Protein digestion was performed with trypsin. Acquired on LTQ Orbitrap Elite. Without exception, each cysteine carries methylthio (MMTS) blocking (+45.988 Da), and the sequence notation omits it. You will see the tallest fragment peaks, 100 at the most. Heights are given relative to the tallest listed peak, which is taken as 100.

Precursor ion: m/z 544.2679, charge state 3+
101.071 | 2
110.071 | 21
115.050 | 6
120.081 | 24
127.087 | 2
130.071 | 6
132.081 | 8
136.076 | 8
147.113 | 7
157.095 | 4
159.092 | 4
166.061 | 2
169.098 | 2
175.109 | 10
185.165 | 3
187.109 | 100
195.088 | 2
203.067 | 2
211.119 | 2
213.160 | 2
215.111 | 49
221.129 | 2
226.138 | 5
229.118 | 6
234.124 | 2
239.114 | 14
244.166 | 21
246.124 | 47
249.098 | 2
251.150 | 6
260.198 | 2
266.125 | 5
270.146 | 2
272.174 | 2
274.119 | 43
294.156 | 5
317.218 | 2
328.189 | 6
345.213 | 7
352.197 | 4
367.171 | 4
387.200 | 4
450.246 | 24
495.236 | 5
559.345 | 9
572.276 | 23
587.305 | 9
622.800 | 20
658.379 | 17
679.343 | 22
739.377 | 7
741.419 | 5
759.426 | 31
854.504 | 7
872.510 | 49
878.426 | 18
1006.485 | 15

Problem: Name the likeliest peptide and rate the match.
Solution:
1) SWLTHQGSFHGAFR, probability 99%

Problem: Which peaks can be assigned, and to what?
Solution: 246.124 a2, 274.119 b2, 120.081 immonium F, 450.246 y4, 572.276 y10 2+, 679.343 y12 2+, 110.071 immonium H, 622.800 y11 2+, 878.426 y8, 1006.485 y9, 587.305 y5, 495.236 y9-NH3 2+, 294.156 y5 2+, 266.125 internal HGA, 159.092 immonium W, 352.197 internal LTH, 367.171 internal THQ, 387.200 b3, 101.071 immonium Q

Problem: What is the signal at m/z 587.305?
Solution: The annotation at m/z 587.305 is y5, which stands for the last 5 residues (HGAFR), charge 1+.

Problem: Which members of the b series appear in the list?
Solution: b2 and b3.

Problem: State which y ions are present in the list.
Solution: y4, y5, y8, y9, y10, y11 and y12.